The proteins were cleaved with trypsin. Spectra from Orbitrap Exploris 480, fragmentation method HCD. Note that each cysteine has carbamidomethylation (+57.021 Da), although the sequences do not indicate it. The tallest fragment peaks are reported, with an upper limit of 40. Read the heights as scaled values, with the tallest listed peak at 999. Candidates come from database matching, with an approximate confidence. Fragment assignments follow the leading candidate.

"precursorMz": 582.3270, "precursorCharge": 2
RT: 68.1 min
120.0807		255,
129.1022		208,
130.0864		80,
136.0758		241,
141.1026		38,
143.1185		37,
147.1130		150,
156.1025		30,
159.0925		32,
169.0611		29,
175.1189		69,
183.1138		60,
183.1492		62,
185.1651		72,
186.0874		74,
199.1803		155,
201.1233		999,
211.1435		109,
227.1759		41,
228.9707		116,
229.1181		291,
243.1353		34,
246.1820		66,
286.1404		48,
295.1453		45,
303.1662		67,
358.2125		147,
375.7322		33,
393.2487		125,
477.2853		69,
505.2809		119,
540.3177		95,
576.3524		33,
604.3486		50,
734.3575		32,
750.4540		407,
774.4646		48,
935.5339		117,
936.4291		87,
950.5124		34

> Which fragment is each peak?
imm. F	120.08
y1-H2O+	129.10
y1-NH3+	130.09
y1+	147.11
internal PL-CO	183.15
internal GQ	186.09
a2+	201.12
internal PL	211.14
b2+	229.12
y2+	246.18
b3+	286.14
internal FF	295.15
internal PLF	358.21
y6++	375.73
y3+	393.25
internal PLFF	505.28
y4+	540.32
internal PLFFV	604.35
y6+	750.45
y8+	935.53

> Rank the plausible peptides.
- DLGQPLFFVK	99%

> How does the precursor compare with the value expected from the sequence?
The expected m/z is 582.3266, making the error +0.7 ppm.

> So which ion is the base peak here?
m/z 201.1233 corresponds to a2+, i.e. the first 2 residues (DL), charge 1+, minus CO.